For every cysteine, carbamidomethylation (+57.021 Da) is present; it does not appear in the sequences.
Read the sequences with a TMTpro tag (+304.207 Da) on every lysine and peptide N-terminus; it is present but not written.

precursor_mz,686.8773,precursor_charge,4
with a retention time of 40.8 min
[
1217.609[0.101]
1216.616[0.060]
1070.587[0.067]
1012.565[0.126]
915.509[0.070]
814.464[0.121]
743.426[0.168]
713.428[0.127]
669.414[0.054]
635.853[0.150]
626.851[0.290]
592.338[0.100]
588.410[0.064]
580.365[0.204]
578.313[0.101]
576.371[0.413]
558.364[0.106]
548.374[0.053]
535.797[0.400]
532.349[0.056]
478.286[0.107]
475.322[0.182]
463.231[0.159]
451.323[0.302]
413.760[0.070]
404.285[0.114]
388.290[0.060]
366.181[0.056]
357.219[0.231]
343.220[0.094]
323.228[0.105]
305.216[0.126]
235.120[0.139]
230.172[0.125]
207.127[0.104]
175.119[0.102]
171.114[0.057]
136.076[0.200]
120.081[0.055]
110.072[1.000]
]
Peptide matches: {"VATHLEDLSPHLDPTAYEK": 0.99}
Precursor error: +4.5 ppm; Share of listed intensity explained: 85%; Backbone bonds with an ion: 15 of 18; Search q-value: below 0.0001; From protein: Nesprin-1 (Syne1, Q6ZWR6); Neutral mass: 2743.480 Da
Fragment assignments: 110.072 is imm H; 136.076 is imm Y; 207.127 is int. PH-CO; 235.120 is int. PH; 305.216 is cleaved tag; 357.219 is b4++; 366.181 is int. HLD; 404.285 is b1; 413.760 is b5++; 451.323 is y1; 463.231 is int. PHLD; 475.322 is b2; 478.286 is b6++; 535.797 is b7++; 548.374 is a3; 558.364 is b3-H2O; 576.371 is b3; 578.313 is b13+++; 580.365 is y2; 592.338 is b8++; 626.851 is b9-H2O++; 635.853 is b9++; 713.428 is b4; 743.426 is y3; 814.464 is y4; 915.509 is y5; 1012.565 is y6; 1070.587 is b7

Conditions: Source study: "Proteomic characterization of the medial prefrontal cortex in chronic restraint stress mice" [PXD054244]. Organism of origin: Mus musculus. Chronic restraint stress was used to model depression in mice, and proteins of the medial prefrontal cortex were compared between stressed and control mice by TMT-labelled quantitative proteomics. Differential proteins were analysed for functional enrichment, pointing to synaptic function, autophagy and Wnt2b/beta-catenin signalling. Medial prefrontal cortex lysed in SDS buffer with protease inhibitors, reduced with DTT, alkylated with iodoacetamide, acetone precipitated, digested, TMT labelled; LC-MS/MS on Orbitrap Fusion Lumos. Conditions of this sample: material: medial prefrontal cortex. Peptides were produced with trypsin as the protease. What were the spectra measured on? Orbitrap Fusion Lumos.